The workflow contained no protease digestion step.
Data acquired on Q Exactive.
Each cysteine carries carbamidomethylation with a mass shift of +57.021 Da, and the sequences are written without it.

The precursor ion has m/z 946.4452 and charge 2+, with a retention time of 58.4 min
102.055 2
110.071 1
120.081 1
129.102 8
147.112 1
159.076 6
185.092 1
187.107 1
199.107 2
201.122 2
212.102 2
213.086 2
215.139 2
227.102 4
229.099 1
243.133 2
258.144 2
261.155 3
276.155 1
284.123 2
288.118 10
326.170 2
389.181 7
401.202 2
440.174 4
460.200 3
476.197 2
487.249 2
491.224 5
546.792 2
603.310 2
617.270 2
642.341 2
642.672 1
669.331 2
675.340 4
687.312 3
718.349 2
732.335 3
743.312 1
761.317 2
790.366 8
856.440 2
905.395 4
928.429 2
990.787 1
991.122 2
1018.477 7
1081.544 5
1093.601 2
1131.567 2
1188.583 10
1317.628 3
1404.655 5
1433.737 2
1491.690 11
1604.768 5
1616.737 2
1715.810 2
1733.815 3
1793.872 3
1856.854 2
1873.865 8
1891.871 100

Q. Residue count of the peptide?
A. It has 17 residues.

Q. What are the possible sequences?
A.
1. SAELSSEGILDDRNEEK (99%)

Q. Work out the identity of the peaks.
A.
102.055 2 immonium E
110.071 1 none
120.081 1 none
129.102 8 y1-H2O
147.112 1 y1
159.076 6 b2
185.092 1 none
187.107 1 none
199.107 2 none
201.122 2 none
212.102 2 none
213.086 2 none
215.139 2 none
227.102 4 none
229.099 1 none
243.133 2 none
258.144 2 y2-H2O
261.155 3 none
276.155 1 y2
284.123 2 none
288.118 10 b3
326.170 2 none
389.181 7 none
401.202 2 b4
440.174 4 none
460.200 3 none
476.197 2 none
487.249 2 none
491.224 5 none
546.792 2 none
603.310 2 none
617.270 2 none
642.341 2 none
642.672 1 none
669.331 2 none
675.340 4 y5
687.312 3 none
718.349 2 none
732.335 3 none
743.312 1 b8-H2O
761.317 2 none
790.366 8 y6
856.440 2 none
905.395 4 y7
928.429 2 none
990.787 1 none
991.122 2 none
1018.477 7 y8
1081.544 5 none
1093.601 2 none
1131.567 2 y9
1188.583 10 y10
1317.628 3 y11
1404.655 5 y12
1433.737 2 none
1491.690 11 y13
1604.768 5 y14
1616.737 2 b15
1715.810 2 y15-H2O
1733.815 3 y15
1793.872 3 none
1856.854 2 none
1873.865 8 none
1891.871 100 p

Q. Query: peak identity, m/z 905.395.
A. m/z 905.395 is identified as y7, representing the last 7 residues (DDRNEEK), charge 1+.

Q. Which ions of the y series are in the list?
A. y1, y2, y5, y6, y7, y8, y9, y10, y11, y12, y13, y14 and y15.

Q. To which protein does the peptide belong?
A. Ezrin (Ezr, P26040), residues 500 to 516.

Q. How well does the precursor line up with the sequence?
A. Error -2.6 ppm vs. calculated m/z 946.4476.